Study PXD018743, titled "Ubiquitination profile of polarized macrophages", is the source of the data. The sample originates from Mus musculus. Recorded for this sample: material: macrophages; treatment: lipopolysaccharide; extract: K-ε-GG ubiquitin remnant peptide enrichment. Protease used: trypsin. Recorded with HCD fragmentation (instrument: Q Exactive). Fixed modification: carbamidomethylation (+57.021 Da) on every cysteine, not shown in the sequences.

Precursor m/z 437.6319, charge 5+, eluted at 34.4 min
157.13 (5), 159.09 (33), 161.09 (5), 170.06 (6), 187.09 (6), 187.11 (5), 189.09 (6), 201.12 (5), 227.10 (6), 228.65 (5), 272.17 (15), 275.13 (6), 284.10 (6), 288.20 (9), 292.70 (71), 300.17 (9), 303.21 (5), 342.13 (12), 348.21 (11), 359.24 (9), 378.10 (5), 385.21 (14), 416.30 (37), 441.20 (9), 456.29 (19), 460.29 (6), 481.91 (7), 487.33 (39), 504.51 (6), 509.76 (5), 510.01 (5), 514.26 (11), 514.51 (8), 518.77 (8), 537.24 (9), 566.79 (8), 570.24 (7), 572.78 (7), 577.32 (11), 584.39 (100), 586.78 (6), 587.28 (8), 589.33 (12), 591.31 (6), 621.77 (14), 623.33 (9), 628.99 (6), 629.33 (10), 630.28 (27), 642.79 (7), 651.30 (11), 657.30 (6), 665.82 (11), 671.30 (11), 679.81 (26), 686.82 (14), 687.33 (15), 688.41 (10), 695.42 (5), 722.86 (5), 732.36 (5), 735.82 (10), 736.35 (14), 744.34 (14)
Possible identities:
* LWNTK(+114.04)HHPEDVEPALRK (99%)
Modifications: a diglycine remnant of ubiquitin on K5
Bond coverage: 8 of 16
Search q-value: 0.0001
Stretches of unproven order: L1-W2, N3-H7, P8-D10, R16-K17
Fragment matches: imm. W = 159.09 | internal PE = 227.10 | a2 = 272.17 | internal HH = 275.13 | y5^2 = 292.70 | b2 = 300.17 | y2 = 303.21 | internal PED = 342.13 | y6-18^2 = 348.21 | y10^3 = 385.21 | y3 = 416.30 | internal PEDV = 441.20 | y4 = 487.33 | internal PEDVE = 570.24 | y10^2 = 577.32 | y5 = 584.39 | y15^3 = 628.99 | y15^3+i = 629.33 | b10^2 = 686.82 | b10^2+i = 687.33 | y6-18 = 695.42 | b11^2 = 736.35